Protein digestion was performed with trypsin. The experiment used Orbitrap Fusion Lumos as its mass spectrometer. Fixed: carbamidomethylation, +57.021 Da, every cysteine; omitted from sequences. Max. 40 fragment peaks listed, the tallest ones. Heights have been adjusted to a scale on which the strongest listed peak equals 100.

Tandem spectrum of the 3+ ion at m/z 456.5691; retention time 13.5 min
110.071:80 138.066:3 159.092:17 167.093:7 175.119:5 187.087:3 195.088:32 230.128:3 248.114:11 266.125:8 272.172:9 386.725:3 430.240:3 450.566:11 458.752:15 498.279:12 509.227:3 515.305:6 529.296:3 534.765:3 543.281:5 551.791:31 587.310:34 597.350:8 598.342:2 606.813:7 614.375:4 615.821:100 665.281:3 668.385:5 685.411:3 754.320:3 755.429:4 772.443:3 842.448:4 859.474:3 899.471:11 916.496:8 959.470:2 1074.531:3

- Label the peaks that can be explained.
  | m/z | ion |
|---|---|
| 175.119 | y_1 +R |
| 272.172 | y_2 +P |
| 515.305 | y_4 +SR |
| 614.375 | y_5 +V |
| 685.411 | y_6 +A |
| 772.443 | y_7 +S |
| 386.725 | y_7²⁺ |
| 859.474 | y_8 +S |
| 430.240 | y_8²⁺ |
| 916.496 | y_9 +G |
| 458.752 | y_9²⁺ |
| 551.791 | y_10²⁺ +W |
| 587.310 | y_11²⁺ +A |
| 615.821 | y_12²⁺ +G |
| 195.088 | b_2 +HG |
| 266.125 | b_3 +A |
| 509.227 | b_5 +WG |
| 754.320 | b_8 +SSA |
| 498.279 | y_4-NH3 |
| 597.350 | y_5-NH3 |
| 668.385 | y_6-NH3 |
| 842.448 | y_8-NH3 |
| 899.471 | y_9-NH3 |
| 543.281 | y_10-NH3²⁺ |
| 606.813 | y_12-H2O²⁺ |
| 248.114 | b_3-H2O |
| 665.281 | b_7-H2O |
| 167.093 | a_2 |
| 450.566 | p-H2O³⁺ |
| 110.071 | Imm-H |
| 159.092 | Imm-W |

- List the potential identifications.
  HGAWGSSAVSRPR
Confidence: 99%